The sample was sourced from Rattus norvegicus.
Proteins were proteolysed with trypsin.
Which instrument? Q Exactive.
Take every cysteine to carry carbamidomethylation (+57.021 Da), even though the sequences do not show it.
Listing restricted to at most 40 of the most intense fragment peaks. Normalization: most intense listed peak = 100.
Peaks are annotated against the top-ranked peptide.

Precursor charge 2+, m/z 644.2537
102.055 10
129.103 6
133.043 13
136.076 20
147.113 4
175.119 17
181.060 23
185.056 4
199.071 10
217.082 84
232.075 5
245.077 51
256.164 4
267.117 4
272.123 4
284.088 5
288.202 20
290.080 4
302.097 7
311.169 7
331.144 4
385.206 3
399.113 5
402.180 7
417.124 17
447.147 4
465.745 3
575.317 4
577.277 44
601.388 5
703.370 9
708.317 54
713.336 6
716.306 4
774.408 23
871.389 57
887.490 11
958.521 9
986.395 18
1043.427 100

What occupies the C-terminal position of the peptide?
The residue is arginine (R).

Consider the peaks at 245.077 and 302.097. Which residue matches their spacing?
Taking the difference yields 57.020, in agreement with glycine (G), residue mass 57.021.

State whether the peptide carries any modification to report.
No, there is none to report.

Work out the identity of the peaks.
- 175.119: y1
- 288.202: y2
- 577.277: y4
- 708.317: y5
- 871.389: y6
- 986.395: y7
- 1043.427: y8
- 245.077: b2
- 302.097: b3
- 417.124: b4
- 284.088: b3-H2O
- 399.113: b4-H2O
- 217.082: a2
- 290.080: int CE
- 102.055: imm. E
- 133.043: imm. C(cam)
- 136.076: imm. Y

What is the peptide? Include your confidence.
DEGDYMCELR, probability 0.99
Probable co-eluting peptide: GLCAIAQAESLR (2+, m/z 644.84): b3 331.144, b4 402.180, y5 575.317, y6 703.370, y7 774.408, y8 887.490